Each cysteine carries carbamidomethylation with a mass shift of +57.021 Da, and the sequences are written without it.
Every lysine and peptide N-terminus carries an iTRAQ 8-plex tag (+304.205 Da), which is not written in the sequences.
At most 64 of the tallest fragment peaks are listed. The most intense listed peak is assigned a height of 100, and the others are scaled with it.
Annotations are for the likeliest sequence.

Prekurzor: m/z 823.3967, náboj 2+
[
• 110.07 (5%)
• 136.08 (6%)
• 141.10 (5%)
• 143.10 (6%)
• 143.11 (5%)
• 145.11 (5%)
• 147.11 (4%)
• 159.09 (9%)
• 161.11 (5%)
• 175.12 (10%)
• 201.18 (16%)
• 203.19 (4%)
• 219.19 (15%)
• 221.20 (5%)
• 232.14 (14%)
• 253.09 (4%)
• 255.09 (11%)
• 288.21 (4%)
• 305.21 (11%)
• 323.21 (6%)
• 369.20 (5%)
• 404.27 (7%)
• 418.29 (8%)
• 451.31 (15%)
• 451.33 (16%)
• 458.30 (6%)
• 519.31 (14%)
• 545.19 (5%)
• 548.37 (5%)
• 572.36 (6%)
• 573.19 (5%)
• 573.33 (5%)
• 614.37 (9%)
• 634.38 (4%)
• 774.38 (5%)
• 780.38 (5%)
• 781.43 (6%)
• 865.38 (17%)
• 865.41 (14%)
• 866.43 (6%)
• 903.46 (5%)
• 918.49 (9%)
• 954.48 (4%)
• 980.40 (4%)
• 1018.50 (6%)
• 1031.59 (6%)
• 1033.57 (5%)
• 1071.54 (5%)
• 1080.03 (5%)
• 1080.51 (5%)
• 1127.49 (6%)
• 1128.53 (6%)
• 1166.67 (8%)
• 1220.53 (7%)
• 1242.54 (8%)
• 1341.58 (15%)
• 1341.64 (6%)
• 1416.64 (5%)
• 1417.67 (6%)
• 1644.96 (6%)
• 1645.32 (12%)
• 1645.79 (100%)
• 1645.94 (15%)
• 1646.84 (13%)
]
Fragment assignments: 175.12 (y1) | 232.14 (y2) | 865.38 (y7) | 1127.49 (y9) | 1242.54 (y10) | 404.27 (b1) | 519.31 (b2) | 1645.79 (parent) | 159.09 (immonium W) | 305.21 (intact tag)
ID: VDFDWGFQDGR (confidence 90%)
Precursor mass error: -3.1 ppm | Explained intensity: 34% | Bonds covered: 5 of 10 | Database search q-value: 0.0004 | Neutral mass: 1644.779 Da | Order taken from the database: F3-D4, W5-D9

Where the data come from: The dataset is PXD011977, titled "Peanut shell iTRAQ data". The sample was sourced from Arachis hypogaea. The sample: run type: fraction series; material: shell; extract: high-pH reversed-phase peptide fraction; itraq channels: mixed treatment conditions. The protein sample was treated with trypsin for digestion. The spectra were recorded on TripleTOF 5600.